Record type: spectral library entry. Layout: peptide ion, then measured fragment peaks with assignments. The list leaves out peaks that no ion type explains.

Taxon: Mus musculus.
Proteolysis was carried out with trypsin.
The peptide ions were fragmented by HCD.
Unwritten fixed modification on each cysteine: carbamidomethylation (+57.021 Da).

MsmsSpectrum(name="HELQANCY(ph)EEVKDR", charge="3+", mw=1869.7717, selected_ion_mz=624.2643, peakList=[(101.072,957,"Imm-Q"),(102.055,1076,"Imm-E"),(110.072,10000,"Imm-H"),(112.087,544,"Imm-R-NH3"),(133.043,1698,"Imm-C(cam)"),(136.076,397,"Imm-Y"),(157.109,210,"y1-H2O"),(158.093,364,"y1-NH3"),(175.119,5620,"y1"),(186.087,389,"int AN"),(216.042,4348,"Imm-Y(ph)"),(228.171,232,"int VK"),(239.114,1755,"a2"),(242.150,567,"int LQ"),(249.098,1261,"b2-H2O"),(267.109,3716,"b2"),(275.081,222,"int NC"),(290.146,1331,"y2"),(362.182,1796,"b3-H2O"),(373.080,291,"int Y(ph)E"),(376.073,250,"int CY(ph)-CO"),(380.193,1009,"b3"),(401.214,259,"y3-NH3"),(404.068,268,"int CY(ph)"),(418.241,1625,"y3"),(508.252,1171,"b4"),(517.310,1244,"y4"),(551.294,229,"a5"),(579.289,770,"b5"),(628.342,334,"y5-H2O"),(646.352,1117,"y5"),(693.331,417,"b6"),(757.384,326,"y6-H2O"),(775.395,959,"y6"),(1018.421,375,"y7")])
Match confidence: very strong, 99%